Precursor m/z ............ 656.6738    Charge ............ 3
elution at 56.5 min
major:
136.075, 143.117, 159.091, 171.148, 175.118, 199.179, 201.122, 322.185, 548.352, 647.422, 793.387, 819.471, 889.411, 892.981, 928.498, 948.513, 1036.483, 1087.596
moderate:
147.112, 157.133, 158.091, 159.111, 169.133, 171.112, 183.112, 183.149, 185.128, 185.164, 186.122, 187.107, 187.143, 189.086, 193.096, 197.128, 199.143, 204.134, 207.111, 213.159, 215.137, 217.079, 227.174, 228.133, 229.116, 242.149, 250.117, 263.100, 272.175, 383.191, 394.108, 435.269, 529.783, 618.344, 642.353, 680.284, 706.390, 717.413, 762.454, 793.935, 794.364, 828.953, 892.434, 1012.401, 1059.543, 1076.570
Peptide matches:
* SEGKDYIVQEGDVILFR: confident, 99%
Mods: none
Molecular formula: C88H138N22O29
Mass error: -0.2 ppm
Backbone bonds with an ion: 11 of 16
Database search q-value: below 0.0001
Measured neutral mass: 1967.000 Da
Labelled peaks: 175.118 -> y1, 322.185 -> y2, 435.269 -> y3, 548.352 -> y4, 647.422 -> y5, 762.454 -> y6, 819.471 -> y7, 948.513 -> y8, 1076.570 -> y9, 217.079 -> b2, 680.284 -> b6, 892.434 -> b8, 158.091 -> y1-NH3, 1059.543 -> y9-NH3, 529.783 -> y9-H2O++, 189.086 -> a2, 136.075 -> Imm-Y

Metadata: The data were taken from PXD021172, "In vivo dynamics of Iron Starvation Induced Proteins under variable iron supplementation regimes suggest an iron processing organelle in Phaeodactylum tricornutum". Species of origin: Phaeodactylum tricornutum. Experimental condition: material: cells. Digest: trypsin. Spectra from Q Exactive Plus.